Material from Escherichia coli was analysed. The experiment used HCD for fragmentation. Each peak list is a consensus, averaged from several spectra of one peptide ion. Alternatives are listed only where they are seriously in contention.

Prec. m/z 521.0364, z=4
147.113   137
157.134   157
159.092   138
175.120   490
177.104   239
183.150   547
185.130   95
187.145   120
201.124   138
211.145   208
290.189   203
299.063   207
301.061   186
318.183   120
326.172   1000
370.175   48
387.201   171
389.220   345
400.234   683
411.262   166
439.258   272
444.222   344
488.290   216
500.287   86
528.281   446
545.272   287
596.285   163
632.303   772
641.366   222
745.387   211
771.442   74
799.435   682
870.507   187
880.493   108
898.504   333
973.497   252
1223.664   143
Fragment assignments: PID internal at 326.172, y6 at 632.303, b7 at 799.435, PI-CO internal at 183.150, y1 at 175.120, b4 at 528.281, y4 at 444.222, b8 at 898.504, y5 at 545.272, PIDI internal at 439.258, y9 at 973.497, b5 at 641.366, y7 at 745.387, PI internal at 211.145, a8 at 870.507, y3 at 387.201, b11 at 1223.664, IS internal at 201.124, b8-H2O at 880.493, a4 at 500.287, a7 at 771.442, y3-NH3 at 370.175
What it could be:
#1 RIEELTGVPIDIISTGPDR (secure)
Elemental formula: C90H153N25O31
Intensity explained: 69%
Backbone bonds with an ion: 12 of 18
Protein's organism: Escherichia coli
Order not fixed by the main ion series: R1-E4, T6-G7, P9-I10, P17-D18